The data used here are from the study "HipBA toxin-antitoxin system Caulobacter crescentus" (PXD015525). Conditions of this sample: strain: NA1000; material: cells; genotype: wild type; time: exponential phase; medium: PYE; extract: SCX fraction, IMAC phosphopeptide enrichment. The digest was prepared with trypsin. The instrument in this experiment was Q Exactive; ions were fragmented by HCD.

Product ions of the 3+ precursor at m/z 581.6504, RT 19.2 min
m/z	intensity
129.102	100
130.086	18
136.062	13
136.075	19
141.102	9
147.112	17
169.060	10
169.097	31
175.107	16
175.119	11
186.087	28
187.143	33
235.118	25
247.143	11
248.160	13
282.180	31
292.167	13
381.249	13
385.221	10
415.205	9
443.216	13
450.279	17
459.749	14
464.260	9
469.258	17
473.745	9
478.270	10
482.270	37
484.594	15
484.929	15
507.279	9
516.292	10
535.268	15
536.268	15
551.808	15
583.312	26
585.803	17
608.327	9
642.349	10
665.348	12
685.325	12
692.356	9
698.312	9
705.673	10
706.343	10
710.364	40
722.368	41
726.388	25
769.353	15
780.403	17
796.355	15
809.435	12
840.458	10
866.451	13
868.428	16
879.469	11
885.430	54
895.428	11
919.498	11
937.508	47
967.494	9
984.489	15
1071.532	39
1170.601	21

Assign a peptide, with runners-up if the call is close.
KYPAIVSVYGGPHAQR
P(correct): 99%
Runners-up: none in contention

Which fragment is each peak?
885.430: y(8), 722.368: y(7), 1071.532: y(10), 282.180: int. PAI, 726.388: y(14)(2+), 1170.601: y(11), 136.075: immonium Y, 585.803: y(11)(2+), 536.268: y(10)(2+), 484.929: y(14)(3+) isotope, 484.594: y(14)(3+), 984.489: y(9), 443.216: y(8)(2+), 292.167: b(2), 381.249: int. PAIV, 665.348: y(6), 175.119: y(1), 642.349: y(12)(2+), 608.327: y(5)